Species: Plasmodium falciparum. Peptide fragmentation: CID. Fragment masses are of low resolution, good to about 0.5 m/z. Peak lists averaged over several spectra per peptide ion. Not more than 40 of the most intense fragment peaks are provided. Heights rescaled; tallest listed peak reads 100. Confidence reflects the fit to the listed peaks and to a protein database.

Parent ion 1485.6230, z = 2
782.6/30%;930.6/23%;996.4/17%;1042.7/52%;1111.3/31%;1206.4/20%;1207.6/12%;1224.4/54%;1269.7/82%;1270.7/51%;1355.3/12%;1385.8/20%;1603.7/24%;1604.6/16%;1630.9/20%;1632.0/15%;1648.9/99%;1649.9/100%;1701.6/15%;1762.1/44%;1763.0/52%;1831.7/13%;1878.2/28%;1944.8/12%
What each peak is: 782.6 y7, 996.4 b8-H3PO4, 1042.7 y9, 1111.3 b9-H3PO4, 1224.4 b10-H3PO4, 1269.7 y11, 1270.7 y11 13C, 1355.3 y23-H3PO4++, 1603.7 b13-H3PO4, 1604.6 b13-H3PO4 13C, 1630.9 y14-H2O, 1648.9 y14, 1649.9 y14 13C, 1701.6 b13, 1762.1 y15, 1763.0 y15 13C
Best hit: YC[Carbamidomethyl]DES[Phospho]DDEDIYTDNIIFSQIHGLK (highly likely)
Elemental formula: C125H185N30O50PS | Monoisotopic mass: 2969.2314 Da